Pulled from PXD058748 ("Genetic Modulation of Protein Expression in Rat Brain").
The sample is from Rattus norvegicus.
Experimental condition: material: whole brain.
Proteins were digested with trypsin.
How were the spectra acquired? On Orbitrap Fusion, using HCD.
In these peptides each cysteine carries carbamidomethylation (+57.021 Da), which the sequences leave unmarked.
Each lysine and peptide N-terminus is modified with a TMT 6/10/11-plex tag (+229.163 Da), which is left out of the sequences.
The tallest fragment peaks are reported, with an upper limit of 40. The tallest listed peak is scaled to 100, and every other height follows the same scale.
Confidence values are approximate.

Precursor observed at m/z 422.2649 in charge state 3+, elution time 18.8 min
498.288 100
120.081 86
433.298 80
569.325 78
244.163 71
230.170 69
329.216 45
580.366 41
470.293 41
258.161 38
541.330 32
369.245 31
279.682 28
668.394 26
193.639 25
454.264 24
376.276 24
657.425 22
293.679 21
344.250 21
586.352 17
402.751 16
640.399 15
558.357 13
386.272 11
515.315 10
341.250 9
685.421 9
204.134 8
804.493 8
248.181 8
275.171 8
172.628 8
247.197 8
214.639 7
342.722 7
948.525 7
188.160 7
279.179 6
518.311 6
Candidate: REAVFGK - 0.99
Modifications: only the fixed ones
Chemical formula: C52[13C]8H99N13[15N]2O14
Theoretical neutral mass: 1263.7705 Da
Error: +1.9 ppm
Share of listed intensity explained: 62%
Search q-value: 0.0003
From protein: Plasma membrane calcium-transporting ATPase 1 (Atp2b1, P11505)
Residues the ladder does not order: none
Assigned peaks: 498.29 [b2-NH3], 120.08 [F immonium], 433.30 [y2], 569.33 [b3-NH3], 230.17 [tag ion], 580.37 [y3], 258.16 [b2^2+], 668.39 [b4-NH3], 193.64 [b1^2+], 376.28 [y1], 657.43 [a4], 293.68 [b3^2+], 586.35 [b3], 558.36 [a3], 386.27 [b1], 515.32 [b2], 685.42 [b4]